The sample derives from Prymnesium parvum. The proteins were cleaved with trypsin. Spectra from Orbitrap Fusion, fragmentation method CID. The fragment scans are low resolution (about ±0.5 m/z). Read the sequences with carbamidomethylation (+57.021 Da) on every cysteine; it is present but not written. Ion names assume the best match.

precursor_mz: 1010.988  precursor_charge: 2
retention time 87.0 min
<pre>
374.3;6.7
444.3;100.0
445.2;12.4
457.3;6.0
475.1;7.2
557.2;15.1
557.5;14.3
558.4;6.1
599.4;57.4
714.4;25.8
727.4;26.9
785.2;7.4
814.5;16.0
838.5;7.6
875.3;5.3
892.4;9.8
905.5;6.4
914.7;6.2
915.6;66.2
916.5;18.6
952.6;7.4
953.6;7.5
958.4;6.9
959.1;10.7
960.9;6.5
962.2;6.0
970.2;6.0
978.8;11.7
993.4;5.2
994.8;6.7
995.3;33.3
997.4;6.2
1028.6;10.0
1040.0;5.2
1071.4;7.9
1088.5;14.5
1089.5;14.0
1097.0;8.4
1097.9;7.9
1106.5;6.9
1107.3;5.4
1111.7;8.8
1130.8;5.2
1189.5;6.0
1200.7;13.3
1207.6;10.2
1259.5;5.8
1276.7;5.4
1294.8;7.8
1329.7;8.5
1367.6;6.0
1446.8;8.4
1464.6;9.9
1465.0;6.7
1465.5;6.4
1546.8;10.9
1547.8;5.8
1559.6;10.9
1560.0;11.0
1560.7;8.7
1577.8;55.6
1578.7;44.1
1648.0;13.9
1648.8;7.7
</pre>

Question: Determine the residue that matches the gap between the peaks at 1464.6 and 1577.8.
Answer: Difference 113.2, in line with leucine or isoleucine (L/I) (residue mass 113.1).

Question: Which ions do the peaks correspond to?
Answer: [(444.3, "y4"), (557.5, "y5 +L"), (727.4, "y7 +GL"), (814.5, "y8 +S"), (915.6, "y9 +T"), (1028.6, "y10 +I"), (1200.7, "y12 +AT"), (1329.7, "y13 +E"), (1546.8, "y15 +GC"), (1648.0, "y16 +T"), (374.3, "b3 +NCV"), (475.1, "b4 +T"), (892.4, "b8"), (993.4, "b9 +T"), (1106.5, "b10 +I"), (1207.6, "b11 +T"), (1464.6, "b14 +SGL"), (1577.8, "b15 +L"), (1111.7, "y11-H2O"), (457.3, "b4-H2O"), (875.3, "b8-NH3"), (1088.5, "b10-H2O"), (1189.5, "b11-H2O"), (1446.8, "b14-H2O"), (445.2, "y4 iso1"), (558.4, "y5 iso1"), (916.5, "y9 iso1"), (1547.8, "y15 iso1"), (1578.7, "b15 iso1"), (1648.8, "y16 iso1")]

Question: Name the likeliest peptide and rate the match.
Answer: NCVTGCEATITSGLLPATR (prob. 0.99)

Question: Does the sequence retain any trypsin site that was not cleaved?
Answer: Zero missed sites.

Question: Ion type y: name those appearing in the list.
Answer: y4, y5, y7, y8, y9, y10, y12, y13, y15 and y16.

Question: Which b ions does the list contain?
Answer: b3, b4, b8, b9, b10, b11, b14 and b15.

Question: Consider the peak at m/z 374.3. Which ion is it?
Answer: The identity of the m/z 374.3 peak is b3: the first 3 residues (NCV), charge 1+.